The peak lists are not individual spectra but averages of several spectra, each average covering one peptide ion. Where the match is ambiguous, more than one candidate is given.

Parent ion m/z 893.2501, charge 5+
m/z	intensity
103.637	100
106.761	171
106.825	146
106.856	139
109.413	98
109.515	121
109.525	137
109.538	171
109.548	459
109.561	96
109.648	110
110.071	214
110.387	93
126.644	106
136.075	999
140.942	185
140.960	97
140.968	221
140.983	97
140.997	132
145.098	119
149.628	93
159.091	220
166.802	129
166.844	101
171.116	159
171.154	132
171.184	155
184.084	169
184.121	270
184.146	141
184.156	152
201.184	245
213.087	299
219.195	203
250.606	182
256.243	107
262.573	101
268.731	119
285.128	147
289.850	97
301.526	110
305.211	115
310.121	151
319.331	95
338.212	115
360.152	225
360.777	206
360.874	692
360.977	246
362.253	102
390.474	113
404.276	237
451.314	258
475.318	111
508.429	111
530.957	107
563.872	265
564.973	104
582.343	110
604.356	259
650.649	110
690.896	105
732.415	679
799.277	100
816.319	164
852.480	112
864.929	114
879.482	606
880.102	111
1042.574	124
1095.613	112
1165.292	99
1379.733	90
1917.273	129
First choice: (+304.21)-VAEAGFYAVVPDFFHGDPYNPENQDRPFPIWMK(+304.21)
Posterior probability: 0.90
Next best: n/a
Chemical formula: C196[13C]14H297N49[15N]2O55S | Calculated mass: 4461.2142 Da
Fragment assignments: 110.071 Imm-H; 136.075 Imm-Y; 159.091 Imm-W; 305.211 intact tag; 360.152 internal PDF; 404.276 b1; 451.314 y1; 475.318 b2; 582.343 y2; 604.356 b3; 732.415 b5; 879.482 b6

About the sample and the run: Origin (species): Arabidopsis thaliana. Note that fragmentation was by HCD.